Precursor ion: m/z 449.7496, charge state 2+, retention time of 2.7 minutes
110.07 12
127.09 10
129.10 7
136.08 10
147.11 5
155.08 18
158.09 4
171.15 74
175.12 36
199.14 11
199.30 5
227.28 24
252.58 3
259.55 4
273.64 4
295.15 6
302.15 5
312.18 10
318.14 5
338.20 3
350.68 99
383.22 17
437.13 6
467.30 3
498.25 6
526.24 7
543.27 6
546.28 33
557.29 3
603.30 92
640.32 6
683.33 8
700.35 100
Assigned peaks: immonium H 110.07, internal PG-CO 127.09, immonium Y 136.08, internal PG 155.08, y1-NH3+ 158.09, a2+ 171.15, y1+ 175.12, b2+ 199.14, y4++ 273.64, y2-NH3+ 295.15, y5++ 302.15, y2+ 312.18, internal PGY 318.14, y6++ 350.68, y3+ 383.22, internal PGYAH 526.24, y4+ 546.28, y5+ 603.30, y6-NH3+ 683.33, y6+ 700.35
Ranking: {"VVPGYAHR": "99%"}
PTMs: none; Intensity explained: 87%; Observed mass: 897.485 Da; Order not shown by the fragments: none

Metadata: The enzyme used for digestion was trypsin. Spectra were acquired by HCD fragmentation.